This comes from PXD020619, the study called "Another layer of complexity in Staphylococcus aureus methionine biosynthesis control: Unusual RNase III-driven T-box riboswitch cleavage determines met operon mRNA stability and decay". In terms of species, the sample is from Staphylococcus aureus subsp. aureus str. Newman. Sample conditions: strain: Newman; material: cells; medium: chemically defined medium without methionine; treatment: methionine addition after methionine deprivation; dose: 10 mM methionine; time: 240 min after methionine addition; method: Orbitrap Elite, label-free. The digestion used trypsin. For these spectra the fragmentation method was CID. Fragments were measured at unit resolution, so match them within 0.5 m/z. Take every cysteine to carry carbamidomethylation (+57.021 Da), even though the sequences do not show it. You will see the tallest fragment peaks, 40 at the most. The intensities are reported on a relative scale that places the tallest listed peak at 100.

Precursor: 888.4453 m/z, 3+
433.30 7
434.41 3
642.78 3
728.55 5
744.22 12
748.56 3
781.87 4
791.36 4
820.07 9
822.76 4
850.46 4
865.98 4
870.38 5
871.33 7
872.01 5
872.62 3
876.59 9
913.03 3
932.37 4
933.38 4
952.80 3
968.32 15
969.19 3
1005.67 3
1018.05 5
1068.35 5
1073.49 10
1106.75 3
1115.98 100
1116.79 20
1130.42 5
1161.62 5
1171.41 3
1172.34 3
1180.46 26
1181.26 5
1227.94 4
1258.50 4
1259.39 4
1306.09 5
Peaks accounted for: 433.30 is b4, 728.55 is b7, 876.59 is y15 2+, 968.32 is y17 2+, 1018.05 is y18 2+, 1115.98 is y20 2+, 1180.46 is y21 2+
Sequence: FGVEPVVAIN[+0.9840]AFIHDTDAEVEYVK
Confidence in the match: likely, 75%
Observed mass: 2662.314 Da